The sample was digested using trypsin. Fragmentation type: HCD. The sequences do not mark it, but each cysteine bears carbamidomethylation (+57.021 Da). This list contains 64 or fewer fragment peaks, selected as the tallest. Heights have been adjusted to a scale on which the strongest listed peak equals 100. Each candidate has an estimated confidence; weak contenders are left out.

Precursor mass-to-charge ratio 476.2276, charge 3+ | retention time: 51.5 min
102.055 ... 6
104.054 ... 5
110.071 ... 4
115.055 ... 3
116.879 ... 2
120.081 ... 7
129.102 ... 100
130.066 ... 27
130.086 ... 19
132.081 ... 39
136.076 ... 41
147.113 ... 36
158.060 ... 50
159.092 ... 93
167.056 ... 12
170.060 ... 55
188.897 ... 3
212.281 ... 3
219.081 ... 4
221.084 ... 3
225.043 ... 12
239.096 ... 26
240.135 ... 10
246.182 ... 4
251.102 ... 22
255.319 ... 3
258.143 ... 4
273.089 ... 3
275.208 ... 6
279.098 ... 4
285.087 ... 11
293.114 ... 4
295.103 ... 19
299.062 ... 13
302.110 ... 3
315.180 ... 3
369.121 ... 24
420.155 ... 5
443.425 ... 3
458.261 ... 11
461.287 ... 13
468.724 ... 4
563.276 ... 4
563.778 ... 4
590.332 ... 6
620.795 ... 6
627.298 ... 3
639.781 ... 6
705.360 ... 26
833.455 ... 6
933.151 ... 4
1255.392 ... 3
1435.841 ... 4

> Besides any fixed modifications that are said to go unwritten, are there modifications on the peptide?
Yes. Reportable: deamidation on N6.

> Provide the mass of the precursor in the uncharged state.
Subtract 1.00728 from the m/z and multiply the result by 3: 1425.661 Da.

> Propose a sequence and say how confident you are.
WDYEKN(+0.98)EWKK
Match probability: 99%

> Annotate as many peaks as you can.
102.055 imm(E), 129.102 y1-18, 130.086 y1-17, 136.076 imm(Y), 147.113 y1, 159.092 imm(W), 275.208 y2, 302.110 b2, 461.287 y3, 563.276 y8^2, 563.778 y8^2 iso1, 590.332 y4, 620.795 y9^2, 705.360 y5, 833.455 y6